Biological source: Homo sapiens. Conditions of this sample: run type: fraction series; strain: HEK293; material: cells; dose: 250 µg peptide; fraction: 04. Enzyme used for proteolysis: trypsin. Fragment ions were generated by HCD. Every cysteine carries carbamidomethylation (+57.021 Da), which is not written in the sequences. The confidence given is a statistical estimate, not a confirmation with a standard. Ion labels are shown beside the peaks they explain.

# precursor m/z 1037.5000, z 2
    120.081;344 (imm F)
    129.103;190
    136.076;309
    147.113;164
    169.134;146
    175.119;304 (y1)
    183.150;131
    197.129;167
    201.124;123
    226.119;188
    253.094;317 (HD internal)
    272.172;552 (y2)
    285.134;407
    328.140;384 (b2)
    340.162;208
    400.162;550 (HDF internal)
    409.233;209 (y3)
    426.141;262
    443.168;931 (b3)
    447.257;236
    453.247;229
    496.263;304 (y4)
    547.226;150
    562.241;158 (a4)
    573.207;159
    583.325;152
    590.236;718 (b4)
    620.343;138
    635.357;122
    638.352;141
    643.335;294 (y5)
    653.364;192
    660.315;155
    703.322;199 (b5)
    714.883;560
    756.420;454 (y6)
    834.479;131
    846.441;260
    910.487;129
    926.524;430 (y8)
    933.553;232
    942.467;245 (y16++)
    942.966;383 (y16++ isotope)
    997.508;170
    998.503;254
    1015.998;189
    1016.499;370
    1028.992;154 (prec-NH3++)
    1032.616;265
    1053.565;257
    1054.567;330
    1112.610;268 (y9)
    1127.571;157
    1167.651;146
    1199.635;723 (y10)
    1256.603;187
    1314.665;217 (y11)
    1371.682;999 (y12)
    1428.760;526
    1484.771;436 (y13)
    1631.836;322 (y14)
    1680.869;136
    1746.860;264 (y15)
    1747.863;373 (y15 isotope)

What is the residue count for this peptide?
The peptide has 17 residues.

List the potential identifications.
1) [+43.0058]-FHDFLGDSWGILFSHPR, 99%

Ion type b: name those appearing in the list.
b2, b3, b4 and b5.